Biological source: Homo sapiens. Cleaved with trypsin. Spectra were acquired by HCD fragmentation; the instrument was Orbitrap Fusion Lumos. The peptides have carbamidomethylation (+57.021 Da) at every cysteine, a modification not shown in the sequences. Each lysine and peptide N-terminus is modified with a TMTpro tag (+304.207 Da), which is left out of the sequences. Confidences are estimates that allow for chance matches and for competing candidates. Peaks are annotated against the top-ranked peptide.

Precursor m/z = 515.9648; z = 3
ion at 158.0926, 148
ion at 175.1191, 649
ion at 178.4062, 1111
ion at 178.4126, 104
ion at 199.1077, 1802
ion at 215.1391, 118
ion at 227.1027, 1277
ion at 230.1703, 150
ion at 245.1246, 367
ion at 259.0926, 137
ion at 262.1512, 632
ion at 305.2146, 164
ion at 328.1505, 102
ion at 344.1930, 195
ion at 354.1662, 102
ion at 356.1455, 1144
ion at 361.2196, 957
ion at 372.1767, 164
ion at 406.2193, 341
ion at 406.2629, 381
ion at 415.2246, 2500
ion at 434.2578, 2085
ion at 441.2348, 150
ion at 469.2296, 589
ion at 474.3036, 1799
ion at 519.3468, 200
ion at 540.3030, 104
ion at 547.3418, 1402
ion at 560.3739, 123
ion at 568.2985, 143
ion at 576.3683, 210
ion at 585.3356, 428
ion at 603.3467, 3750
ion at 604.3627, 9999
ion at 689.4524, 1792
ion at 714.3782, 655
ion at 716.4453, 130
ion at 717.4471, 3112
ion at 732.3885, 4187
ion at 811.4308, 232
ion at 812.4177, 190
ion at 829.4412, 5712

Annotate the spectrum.
- y1, 175.1191
- y2, 262.1512
- y3, 361.2196
- y4, 474.3036
- y5, 603.3467
- y6, 732.3885
- y7, 829.4412
- y7 2+, 415.2246
- b1, 434.2578
- b2, 547.3418
- b3, 604.3627
- b4, 717.4471
- y1-NH3, 158.0926
- y2-NH3, 245.1246
- y3-NH3, 344.1930
- y5-H2O, 585.3356
- y6-H2O, 714.3782
- y7-H2O, 811.4308
- y7-NH3, 812.4177
- y7-H2O 2+, 406.2193
- a1, 406.2629
- a2, 519.3468
- a3, 576.3683
- a4, 689.4524
- int(PE-CO), 199.1077
- int(PE), 227.1027
- int(EE), 259.0926
- int(EEL-H2O), 354.1662
- int(PEE), 356.1455
- int(EEL), 372.1767
- int(LPEE), 469.2296
- int(PEELV), 568.2985
- intact tag, 305.2146

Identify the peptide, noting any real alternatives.
ELGLPEELVSR (confidence 0.99)

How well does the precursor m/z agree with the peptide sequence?
Error -0.6 ppm vs. calculated m/z 515.9651.

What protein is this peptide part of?
GMP synthase [glutamine-hydrolyzing] (GMPS, P49915), residues 425 to 435.

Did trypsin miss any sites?
None present.